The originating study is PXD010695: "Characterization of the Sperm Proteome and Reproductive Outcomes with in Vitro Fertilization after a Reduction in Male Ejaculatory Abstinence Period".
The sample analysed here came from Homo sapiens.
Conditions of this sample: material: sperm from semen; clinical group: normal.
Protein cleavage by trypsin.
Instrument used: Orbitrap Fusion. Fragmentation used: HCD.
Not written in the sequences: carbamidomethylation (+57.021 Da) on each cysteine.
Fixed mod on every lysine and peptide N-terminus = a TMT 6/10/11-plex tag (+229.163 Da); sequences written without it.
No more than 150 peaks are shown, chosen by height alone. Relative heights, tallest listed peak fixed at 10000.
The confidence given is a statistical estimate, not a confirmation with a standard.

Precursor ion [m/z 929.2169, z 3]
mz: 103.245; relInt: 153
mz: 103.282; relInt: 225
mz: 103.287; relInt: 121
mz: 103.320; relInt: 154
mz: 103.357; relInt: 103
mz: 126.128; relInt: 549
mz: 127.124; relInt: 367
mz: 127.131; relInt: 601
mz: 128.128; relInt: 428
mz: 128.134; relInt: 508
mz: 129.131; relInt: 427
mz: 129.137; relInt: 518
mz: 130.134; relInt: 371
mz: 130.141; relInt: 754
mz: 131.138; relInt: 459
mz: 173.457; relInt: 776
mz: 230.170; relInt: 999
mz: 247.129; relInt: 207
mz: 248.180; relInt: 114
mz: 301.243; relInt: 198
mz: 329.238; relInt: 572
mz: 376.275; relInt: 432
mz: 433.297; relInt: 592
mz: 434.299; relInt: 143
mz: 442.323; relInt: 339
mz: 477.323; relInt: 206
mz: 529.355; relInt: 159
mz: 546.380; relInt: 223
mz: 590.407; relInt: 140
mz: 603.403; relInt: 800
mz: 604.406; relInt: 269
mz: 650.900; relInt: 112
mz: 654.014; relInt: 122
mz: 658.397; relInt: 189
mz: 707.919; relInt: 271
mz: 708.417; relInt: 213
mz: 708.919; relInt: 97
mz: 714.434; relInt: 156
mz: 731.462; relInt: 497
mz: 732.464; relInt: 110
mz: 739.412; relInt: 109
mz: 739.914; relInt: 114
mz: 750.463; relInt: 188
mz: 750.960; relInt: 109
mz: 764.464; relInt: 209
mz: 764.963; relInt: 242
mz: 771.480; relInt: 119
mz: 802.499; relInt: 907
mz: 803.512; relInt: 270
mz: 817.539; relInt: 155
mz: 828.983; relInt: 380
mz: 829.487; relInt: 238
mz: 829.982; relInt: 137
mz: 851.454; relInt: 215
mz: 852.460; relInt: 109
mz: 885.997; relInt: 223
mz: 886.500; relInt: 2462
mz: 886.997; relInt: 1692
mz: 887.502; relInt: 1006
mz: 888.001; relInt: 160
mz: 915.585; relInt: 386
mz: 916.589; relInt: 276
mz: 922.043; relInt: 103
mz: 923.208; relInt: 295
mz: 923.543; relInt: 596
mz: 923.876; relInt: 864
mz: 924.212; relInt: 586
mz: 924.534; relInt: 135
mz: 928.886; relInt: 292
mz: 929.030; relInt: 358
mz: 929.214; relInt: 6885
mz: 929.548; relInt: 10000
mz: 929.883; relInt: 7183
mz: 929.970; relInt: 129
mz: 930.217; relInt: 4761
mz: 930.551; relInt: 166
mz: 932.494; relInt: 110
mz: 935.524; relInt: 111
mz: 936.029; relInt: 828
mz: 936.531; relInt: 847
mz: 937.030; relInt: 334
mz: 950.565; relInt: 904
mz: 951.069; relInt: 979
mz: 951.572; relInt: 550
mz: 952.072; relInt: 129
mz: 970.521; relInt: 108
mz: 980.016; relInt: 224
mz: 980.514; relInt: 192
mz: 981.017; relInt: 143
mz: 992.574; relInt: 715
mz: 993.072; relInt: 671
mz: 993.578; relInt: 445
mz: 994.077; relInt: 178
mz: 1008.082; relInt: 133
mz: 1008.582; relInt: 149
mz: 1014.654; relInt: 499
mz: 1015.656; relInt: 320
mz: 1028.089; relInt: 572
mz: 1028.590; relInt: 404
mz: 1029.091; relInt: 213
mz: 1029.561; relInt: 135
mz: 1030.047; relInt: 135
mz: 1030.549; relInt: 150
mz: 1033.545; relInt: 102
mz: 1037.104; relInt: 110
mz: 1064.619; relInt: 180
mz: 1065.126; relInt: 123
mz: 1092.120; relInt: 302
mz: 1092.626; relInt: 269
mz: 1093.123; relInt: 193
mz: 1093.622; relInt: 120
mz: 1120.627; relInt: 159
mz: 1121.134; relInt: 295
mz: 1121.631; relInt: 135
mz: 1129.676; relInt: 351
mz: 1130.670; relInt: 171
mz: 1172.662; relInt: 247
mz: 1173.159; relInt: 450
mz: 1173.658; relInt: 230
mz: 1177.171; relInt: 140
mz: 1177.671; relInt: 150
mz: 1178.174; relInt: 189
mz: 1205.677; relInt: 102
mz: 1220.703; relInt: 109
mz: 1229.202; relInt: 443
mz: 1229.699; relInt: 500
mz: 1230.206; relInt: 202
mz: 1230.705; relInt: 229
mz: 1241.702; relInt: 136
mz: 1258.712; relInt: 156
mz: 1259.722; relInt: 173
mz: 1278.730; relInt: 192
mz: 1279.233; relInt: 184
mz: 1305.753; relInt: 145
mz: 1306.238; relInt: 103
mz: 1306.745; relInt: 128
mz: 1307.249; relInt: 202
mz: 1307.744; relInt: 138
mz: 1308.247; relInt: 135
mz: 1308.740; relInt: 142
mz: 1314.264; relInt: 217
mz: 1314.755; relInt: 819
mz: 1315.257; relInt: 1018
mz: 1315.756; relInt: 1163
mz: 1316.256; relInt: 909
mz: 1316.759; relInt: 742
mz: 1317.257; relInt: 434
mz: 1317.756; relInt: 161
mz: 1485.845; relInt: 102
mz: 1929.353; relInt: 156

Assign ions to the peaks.
376.275 is y1 +K, 433.297 is y2 +G, 546.380 is y3 +I, 603.403 is y4 +G, 731.462 is y5 +Q, 802.499 is y6 +A, 915.585 is y7 +I, 1014.654 is y8 +V, 1129.676 is y9 +D, 1258.712 is y10 +E, 1485.845 is y12 +NI, 950.565 is y14²⁺ +GK, 1008.082 is y15²⁺ +N(+0.98), 1064.619 is y16²⁺ +L, 1172.662 is y18²⁺ +SE, 1229.202 is y19²⁺ +I, 329.238 is b1 +V, 442.323 is b2 +I, 529.355 is b3 +S, 658.397 is b4 +E, 771.480 is b5 +L, 886.500 is b6 +N(+0.98), 650.900 is b8²⁺ +GK, 707.919 is b9²⁺ +N, 764.464 is b10²⁺ +I, 828.983 is b11²⁺ +E, 936.029 is b13²⁺ +DV, 992.574 is b14²⁺ +I, 1028.089 is b15²⁺ +A, 1092.120 is b16²⁺ +Q, 1120.627 is b17²⁺ +G, 1177.171 is b18²⁺ +I, 1205.677 is b19²⁺ +G, 714.434 is y5-NH3, 1241.702 is y10-NH3, 301.243 is a1, 923.208 is precursor-H2O³⁺, 923.543 is precursor-NH3³⁺, 929.214 is precursor³⁺, 230.170 is cleaved tag, 126.128 is reporter ion, 127.124 is reporter ion, 127.131 is reporter ion, 128.128 is reporter ion, 128.134 is reporter ion, 129.131 is reporter ion, 129.137 is reporter ion, 130.134 is reporter ion, 130.141 is reporter ion, 131.138 is reporter ion, 434.299 is y2 isotope, 604.406 is y4 isotope, 708.417 is b9²⁺ isotope, 708.919 is b9²⁺ 2nd isotope, 732.464 is y5 isotope, 764.963 is b10²⁺ isotope, 829.487 is b11²⁺ isotope, 829.982 is b11²⁺ 2nd isotope, 887.502 is b6 isotope, 916.589 is y7 isotope, 923.876 is precursor-NH3³⁺ isotope, 924.212 is precursor-NH3³⁺ 2nd isotope, 929.548 is precursor³⁺ isotope, 929.883 is precursor³⁺ 2nd isotope, 930.217 is precursor³⁺ 3rd isotope, 936.531 is b13²⁺ isotope, 937.030 is b13²⁺ 2nd isotope, 951.069 is y14²⁺ isotope, 951.572 is y14²⁺ 2nd isotope, 952.072 is y14²⁺ 3rd isotope, 993.072 is b14²⁺ isotope, 993.578 is b14²⁺ 2nd isotope, 994.077 is b14²⁺ 3rd isotope, 1008.582 is y15²⁺ isotope, 1015.656 is y8 isotope, 1028.590 is b15²⁺ isotope, 1029.091 is b15²⁺ 2nd isotope, 1065.126 is y16²⁺ isotope, 1092.626 is b16²⁺ isotope, 1093.123 is b16²⁺ 2nd isotope, 1093.622 is b16²⁺ 3rd isotope, 1121.134 is b17²⁺ isotope, 1121.631 is b17²⁺ 2nd isotope, 1130.670 is y9 isotope, 1173.159 is y18²⁺ isotope, 1173.658 is y18²⁺ 2nd isotope, 1177.671 is b18²⁺ isotope, 1178.174 is b18²⁺ 2nd isotope, 1229.699 is y19²⁺ isotope, 1230.206 is y19²⁺ 2nd isotope, 1230.705 is y19²⁺ 3rd isotope, 1259.722 is y10 isotope

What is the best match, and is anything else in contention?
* VISELN(+0.98)GKNIEDVIAQGIGK [high, 98%]

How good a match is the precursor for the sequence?
The m/z should be 929.2141 in theory, so the error is +3.0 ppm.

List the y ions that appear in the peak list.
y1, y2, y3, y4, y5, y6, y7, y8, y9, y10, y12, y14, y15, y16, y18 and y19.